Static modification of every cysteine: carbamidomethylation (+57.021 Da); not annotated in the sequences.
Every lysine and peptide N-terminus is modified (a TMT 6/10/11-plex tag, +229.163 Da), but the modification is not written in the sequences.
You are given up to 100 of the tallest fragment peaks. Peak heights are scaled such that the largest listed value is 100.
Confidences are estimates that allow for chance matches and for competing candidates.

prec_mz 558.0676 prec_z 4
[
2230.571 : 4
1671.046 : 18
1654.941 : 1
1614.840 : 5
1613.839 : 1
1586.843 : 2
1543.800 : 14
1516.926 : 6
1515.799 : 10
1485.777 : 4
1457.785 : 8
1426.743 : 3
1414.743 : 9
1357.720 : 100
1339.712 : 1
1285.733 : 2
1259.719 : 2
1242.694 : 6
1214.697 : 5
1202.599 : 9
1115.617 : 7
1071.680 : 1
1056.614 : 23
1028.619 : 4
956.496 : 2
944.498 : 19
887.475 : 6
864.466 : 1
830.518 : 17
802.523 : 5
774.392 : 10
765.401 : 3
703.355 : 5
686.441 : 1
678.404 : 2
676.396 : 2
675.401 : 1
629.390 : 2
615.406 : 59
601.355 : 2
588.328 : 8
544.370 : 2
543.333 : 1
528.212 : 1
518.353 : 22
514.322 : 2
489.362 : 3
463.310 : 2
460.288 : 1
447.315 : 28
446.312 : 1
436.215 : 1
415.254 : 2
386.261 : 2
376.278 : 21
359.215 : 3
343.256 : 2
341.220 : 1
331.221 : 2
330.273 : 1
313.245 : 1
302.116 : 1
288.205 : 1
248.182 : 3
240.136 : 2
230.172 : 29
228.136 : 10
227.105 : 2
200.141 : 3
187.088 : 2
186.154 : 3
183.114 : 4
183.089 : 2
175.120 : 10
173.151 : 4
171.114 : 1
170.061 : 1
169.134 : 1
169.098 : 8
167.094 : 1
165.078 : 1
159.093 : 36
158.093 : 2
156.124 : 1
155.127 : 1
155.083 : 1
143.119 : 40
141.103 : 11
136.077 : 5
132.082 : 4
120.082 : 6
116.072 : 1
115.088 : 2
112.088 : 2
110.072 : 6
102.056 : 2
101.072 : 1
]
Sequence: EGGKPEWDWAPAAK
Posterior probability: 0.90
Modifications: only the fixed ones
Molecular formula: C95[13C]12H160N21[15N]3O27
Theoretical neutral mass: 2228.2198 Da
Bonds covered: 10 of 13
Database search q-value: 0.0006
Protein's organism: Cupriavidus necator
Fragment assignments:
1357.720,b8
615.406,y4
159.093,imm. W
230.172,cleaved tag
447.315,y2
1056.614,b6
518.353,y3
376.278,y1
830.518,b4
1543.800,b9
141.103,internal-AP-CO
1515.799,a9
169.098,internal-AP
1242.694,b7
802.523,a4
1614.840,b10
1214.697,a7
1028.619,a6
359.215,b1
1586.843,a10
102.056,imm. E
240.136,internal-APA
227.105,internal-PE
331.221,a1
686.441,y5
528.212,internal-PEWD
1339.712,b8-H2O
302.116,internal-WD

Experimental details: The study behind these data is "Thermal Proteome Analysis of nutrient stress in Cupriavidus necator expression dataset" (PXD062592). Sampled organism(s): Cupriavidus necator H16. Recorded for this sample: strain: H16; material: cells. Digestion: trypsin. Spectra were acquired on Q Exactive. Multiply charged fragments may be listed at their singly charged m/z, since the data were charge-deconvoluted.